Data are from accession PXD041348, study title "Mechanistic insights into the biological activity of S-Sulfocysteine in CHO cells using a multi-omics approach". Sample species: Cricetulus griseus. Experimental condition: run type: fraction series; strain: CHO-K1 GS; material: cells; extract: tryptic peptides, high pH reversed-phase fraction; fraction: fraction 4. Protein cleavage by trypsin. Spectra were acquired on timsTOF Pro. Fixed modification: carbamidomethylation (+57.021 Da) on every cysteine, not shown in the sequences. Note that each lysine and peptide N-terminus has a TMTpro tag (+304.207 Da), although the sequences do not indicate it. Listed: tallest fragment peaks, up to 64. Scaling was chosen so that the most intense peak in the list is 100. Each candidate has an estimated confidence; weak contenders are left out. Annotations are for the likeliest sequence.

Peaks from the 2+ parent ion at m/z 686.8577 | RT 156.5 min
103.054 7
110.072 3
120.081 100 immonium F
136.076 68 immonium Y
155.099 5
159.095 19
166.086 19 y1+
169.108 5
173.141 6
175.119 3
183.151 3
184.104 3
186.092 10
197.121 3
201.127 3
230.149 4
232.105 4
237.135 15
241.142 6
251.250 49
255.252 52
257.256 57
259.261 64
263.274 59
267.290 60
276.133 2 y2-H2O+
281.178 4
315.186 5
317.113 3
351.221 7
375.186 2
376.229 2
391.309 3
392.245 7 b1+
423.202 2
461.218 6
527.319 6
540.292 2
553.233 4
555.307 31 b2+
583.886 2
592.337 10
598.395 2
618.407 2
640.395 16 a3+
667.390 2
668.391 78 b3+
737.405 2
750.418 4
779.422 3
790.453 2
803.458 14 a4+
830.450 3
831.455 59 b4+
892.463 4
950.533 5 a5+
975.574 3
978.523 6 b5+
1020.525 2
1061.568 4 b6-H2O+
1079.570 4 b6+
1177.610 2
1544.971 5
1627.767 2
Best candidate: SYLYFTQF
Probability correct: 0.99
PTMs: only the fixed ones
Chemical formula: C62[13C]7H94N10[15N]2O17
Calculated monoisotopic mass: 1371.7035 Da
Share of listed intensity explained: 43%
Backbone bonds with an ion: 7 of 7
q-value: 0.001
Precursor neutral mass: 1371.701 Da